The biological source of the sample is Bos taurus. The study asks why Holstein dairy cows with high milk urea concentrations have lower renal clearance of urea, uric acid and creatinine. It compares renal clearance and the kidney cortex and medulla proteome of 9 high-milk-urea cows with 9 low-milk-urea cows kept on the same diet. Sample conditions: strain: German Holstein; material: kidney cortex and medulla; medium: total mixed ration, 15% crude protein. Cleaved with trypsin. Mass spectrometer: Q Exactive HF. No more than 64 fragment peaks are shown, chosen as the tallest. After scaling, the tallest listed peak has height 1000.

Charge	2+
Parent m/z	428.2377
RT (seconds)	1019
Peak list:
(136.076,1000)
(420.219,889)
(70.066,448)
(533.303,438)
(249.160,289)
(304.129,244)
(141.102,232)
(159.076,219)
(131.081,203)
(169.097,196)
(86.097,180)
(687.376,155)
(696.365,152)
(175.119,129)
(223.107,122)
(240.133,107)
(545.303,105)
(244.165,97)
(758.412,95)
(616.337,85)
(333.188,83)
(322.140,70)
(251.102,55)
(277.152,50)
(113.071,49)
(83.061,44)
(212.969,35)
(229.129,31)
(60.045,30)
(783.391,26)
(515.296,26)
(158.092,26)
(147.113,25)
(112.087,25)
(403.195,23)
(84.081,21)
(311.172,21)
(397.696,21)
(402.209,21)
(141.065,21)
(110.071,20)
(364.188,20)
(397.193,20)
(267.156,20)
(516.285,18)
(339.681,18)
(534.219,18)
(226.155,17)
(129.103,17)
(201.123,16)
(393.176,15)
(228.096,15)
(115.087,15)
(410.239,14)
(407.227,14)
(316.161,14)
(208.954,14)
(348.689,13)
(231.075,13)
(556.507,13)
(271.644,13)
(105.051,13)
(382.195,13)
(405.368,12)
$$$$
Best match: PAAAGALER (0.98)
Modified residues: none | Explained intensity: 28% | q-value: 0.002 | From protein: Malonyl-CoA decarboxylase, mitochondrial (MLYCD, A5PJC5) | Protein positions: 35-43 | Species: Bos taurus | Measured neutral mass: 854.461 Da | Order not shown by the fragments: G5-E8
Fragment ions:
- 70.07: imm P
- 86.10: imm L/I
- 112.09: imm R-NH3
- 141.10: a2
- 158.09: y1-NH3
- 169.10: b2
- 175.12: y1
- 240.13: b3
- 311.17: b4
- 545.30: y5
- 616.34: y6
- 687.38: y7
- 758.41: y8